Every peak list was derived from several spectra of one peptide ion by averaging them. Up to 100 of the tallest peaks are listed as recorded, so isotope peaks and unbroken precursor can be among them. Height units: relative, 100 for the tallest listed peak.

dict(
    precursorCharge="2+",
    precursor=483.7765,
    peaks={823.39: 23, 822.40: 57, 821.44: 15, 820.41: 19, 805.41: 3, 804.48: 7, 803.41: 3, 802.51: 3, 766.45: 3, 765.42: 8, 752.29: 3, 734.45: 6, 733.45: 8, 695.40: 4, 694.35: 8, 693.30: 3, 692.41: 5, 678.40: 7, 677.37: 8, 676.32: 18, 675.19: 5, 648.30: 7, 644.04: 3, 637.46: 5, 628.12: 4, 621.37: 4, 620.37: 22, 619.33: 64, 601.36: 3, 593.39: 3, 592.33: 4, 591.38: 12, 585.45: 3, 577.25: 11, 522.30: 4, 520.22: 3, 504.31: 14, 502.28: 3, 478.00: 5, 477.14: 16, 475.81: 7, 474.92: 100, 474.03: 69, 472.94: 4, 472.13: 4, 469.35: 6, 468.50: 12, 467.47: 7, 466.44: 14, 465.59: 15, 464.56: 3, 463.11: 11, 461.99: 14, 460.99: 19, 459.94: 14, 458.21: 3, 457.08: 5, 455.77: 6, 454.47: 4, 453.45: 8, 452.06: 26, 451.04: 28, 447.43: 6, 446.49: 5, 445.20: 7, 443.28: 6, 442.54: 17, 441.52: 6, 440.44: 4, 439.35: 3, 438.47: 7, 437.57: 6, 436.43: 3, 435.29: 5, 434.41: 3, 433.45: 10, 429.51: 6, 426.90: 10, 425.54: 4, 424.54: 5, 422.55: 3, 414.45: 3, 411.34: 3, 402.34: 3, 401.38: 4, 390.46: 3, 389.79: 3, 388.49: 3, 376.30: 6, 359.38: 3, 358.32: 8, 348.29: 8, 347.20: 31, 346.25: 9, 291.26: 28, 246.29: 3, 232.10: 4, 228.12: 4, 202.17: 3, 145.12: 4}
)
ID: [iTRAQ4plex]-GSSSGGVK[iTRAQ4plex] (near certain)
PTMs: an iTRAQ 4-plex tag on the N-terminus and an iTRAQ 4-plex tag on K8; Calculated monoisotopic mass: 965.5385 Da; Share of listed intensity explained: 21%
Peak assignments: y1 = 291.26, y4 = 504.31, y5 = 591.38, y7 = 765.42, b1 = 202.17, b5 = 520.22, b6 = 577.25, b7 = 676.32, b4-H2O = 445.20, b5-H2O = 502.28, parent-H2O++ = 474.92, y5 isotope = 592.33, b7 isotope = 677.37, y7 isotope = 766.45

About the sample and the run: The sample was sourced from Arabidopsis thaliana. MS/MS fragmentation: CID. MS2 resolution: low (0.5 m/z tolerance).